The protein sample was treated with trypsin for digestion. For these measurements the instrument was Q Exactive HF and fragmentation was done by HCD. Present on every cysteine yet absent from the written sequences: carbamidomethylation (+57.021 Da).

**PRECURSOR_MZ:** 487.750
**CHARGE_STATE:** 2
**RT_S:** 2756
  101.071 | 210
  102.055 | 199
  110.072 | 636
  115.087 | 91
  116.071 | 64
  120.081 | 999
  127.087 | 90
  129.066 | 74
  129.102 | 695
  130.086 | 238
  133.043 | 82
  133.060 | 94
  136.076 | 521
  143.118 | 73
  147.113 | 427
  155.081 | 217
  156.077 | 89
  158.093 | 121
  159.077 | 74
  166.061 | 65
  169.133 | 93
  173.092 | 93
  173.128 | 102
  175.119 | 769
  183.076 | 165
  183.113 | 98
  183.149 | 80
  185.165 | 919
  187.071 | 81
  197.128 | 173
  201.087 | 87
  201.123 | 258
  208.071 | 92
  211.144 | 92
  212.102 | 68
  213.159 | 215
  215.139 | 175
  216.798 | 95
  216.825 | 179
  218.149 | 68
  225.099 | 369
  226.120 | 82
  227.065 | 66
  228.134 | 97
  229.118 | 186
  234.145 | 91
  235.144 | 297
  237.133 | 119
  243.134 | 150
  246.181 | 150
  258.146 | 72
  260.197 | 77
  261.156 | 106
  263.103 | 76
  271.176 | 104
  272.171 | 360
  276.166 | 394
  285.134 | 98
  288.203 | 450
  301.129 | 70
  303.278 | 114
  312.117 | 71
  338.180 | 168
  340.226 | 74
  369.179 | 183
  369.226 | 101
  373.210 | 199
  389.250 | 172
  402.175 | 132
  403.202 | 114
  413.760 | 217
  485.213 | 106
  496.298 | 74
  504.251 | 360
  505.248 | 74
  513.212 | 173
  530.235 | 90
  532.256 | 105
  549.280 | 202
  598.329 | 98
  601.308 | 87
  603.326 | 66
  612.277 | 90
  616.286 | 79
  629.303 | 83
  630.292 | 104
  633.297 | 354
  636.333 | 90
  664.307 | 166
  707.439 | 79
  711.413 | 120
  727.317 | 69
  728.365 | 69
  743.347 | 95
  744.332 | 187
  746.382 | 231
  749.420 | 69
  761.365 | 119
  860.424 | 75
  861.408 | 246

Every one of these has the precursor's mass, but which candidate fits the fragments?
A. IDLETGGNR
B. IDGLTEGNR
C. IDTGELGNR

Chosen: A (IDLETGGNR). Compare the matched b and y ions: 8 for A, 5 for B and 5 for C.

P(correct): 99%
Interpreted peaks:
m/z 175.119: y1
m/z 504.251: y5
m/z 633.297: y6
m/z 201.123: a2
m/z 861.408: y8
m/z 746.382: y7
m/z 102.055: E immonium
m/z 229.118: b2
m/z 158.093: y1-NH3
m/z 403.202: y4
m/z 629.303: b6
m/z 728.365: y7-H2O